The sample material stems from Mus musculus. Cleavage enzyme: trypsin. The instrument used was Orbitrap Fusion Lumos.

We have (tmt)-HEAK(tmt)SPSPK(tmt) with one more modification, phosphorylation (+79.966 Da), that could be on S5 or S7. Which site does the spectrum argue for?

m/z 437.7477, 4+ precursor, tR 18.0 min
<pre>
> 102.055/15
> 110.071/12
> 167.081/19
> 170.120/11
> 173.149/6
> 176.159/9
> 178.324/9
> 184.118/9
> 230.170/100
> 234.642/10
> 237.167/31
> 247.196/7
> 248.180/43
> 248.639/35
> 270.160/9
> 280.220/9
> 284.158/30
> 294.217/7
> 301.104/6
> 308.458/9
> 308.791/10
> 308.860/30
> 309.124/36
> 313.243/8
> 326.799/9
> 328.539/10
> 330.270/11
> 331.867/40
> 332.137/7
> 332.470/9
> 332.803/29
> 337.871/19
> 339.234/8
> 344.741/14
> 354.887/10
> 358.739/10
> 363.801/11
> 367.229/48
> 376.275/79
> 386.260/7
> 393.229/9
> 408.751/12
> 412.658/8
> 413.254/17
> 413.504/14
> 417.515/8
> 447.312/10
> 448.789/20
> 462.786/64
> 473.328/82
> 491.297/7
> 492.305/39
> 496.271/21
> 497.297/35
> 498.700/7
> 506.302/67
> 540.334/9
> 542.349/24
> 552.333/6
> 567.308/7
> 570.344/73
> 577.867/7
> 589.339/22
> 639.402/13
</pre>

The modified residue is S7: (tmt)-HEAK(tmt)SPS(ph)PK(tmt). S7 fits b5+++ at 337.871 and b5++ at 506.302; the alternative, S5, fails to.

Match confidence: 0.95
Next best: (tmt)-HEAK(tmt)S(ph)PSPK(tmt) 0.05
Fragment annotation, assuming the first: y1+ at 376.275 | y2+ at 473.328 | y2++ at 237.167 | b1+ at 367.229 | b1++ at 184.118 | b2+ at 496.271 | b2++ at 248.639 | b3+ at 567.308 | b3++ at 284.158 | b4++ at 462.786 | b4+++ at 308.860 | b5++ at 506.302 | b5+++ at 337.871 | y3-H3PO4+ at 542.349 | y4-H3PO4+ at 639.402 | y7-H3PO4++ at 577.867 | b5-H2O++ at 497.297 | b7-H3PO4++ at 589.339 | a1+ at 339.234 | parent-H3PO4++++ at 413.254 | imm(E) at 102.055 | imm(H) at 110.071 | cleaved tag at 230.170 | parent-H3PO4++++ isotope at 413.504